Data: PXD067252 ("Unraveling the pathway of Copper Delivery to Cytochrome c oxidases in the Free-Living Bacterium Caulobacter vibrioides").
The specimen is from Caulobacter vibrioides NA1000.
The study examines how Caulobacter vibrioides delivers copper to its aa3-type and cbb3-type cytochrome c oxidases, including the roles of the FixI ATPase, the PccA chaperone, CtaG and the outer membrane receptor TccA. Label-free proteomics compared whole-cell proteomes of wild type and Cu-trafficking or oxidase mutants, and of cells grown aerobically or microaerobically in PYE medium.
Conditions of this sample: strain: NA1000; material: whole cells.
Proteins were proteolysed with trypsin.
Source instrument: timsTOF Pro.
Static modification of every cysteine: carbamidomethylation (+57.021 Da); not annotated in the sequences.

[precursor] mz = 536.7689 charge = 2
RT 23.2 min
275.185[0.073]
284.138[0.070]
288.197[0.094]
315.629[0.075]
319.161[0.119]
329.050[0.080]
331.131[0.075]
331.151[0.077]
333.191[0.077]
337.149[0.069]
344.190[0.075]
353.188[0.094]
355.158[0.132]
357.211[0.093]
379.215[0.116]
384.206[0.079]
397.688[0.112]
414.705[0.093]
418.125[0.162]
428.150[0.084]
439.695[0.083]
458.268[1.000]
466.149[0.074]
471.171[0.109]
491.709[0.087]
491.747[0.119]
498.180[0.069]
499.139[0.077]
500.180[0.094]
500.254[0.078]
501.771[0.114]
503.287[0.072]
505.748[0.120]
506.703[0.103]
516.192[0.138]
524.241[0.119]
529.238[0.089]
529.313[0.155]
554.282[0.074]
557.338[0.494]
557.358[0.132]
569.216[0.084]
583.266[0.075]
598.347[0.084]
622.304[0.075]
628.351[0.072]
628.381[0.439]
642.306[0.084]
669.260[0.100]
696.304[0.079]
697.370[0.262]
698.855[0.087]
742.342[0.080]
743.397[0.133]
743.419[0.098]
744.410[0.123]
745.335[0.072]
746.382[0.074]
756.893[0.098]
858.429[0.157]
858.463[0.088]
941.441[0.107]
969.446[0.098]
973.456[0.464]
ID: VDDDAVPSVR
Confidence in the match: firm
PTMs: none; Chemical formula: C44H73N13O18; Theoretical neutral mass: 1071.5197 Da; Matched intensity: 36%; Bond coverage: 6 of 9; Species: Caulobacter vibrioides; Measured neutral mass: 1071.523 Da
Annotated peaks:
275.185[0.073] (unknown)
284.138[0.070] (unknown)
288.197[0.094] (unknown)
315.629[0.075] (unknown)
319.161[0.119] (unknown)
329.050[0.080] (unknown)
331.131[0.075] (unknown)
331.151[0.077] (unknown)
333.191[0.077] (unknown)
337.149[0.069] (unknown)
344.190[0.075] (y3-NH3)
353.188[0.094] (unknown)
355.158[0.132] (unknown)
357.211[0.093] (unknown)
379.215[0.116] (unknown)
384.206[0.079] (unknown)
397.688[0.112] (unknown)
414.705[0.093] (unknown)
418.125[0.162] (unknown)
428.150[0.084] (unknown)
439.695[0.083] (unknown)
458.268[1.000] (y4)
466.149[0.074] (unknown)
471.171[0.109] (unknown)
491.709[0.087] (unknown)
491.747[0.119] (unknown)
498.180[0.069] (b5-H2O)
499.139[0.077] (unknown)
500.180[0.094] (unknown)
500.254[0.078] (unknown)
501.771[0.114] (unknown)
503.287[0.072] (unknown)
505.748[0.120] (unknown)
506.703[0.103] (unknown)
516.192[0.138] (b5)
524.241[0.119] (unknown)
529.238[0.089] (unknown)
529.313[0.155] (unknown)
554.282[0.074] (unknown)
557.338[0.494] (y5)
557.358[0.132] (unknown)
569.216[0.084] (unknown)
583.266[0.075] (unknown)
598.347[0.084] (unknown)
622.304[0.075] (unknown)
628.351[0.072] (unknown)
628.381[0.439] (y6)
642.306[0.084] (unknown)
669.260[0.100] (unknown)
696.304[0.079] (unknown)
697.370[0.262] (unknown)
698.855[0.087] (unknown)
742.342[0.080] (unknown)
743.397[0.133] (y7)
743.419[0.098] (unknown)
744.410[0.123] (unknown)
745.335[0.072] (unknown)
746.382[0.074] (unknown)
756.893[0.098] (unknown)
858.429[0.157] (y8)
858.463[0.088] (unknown)
941.441[0.107] (unknown)
969.446[0.098] (unknown)
973.456[0.464] (y9)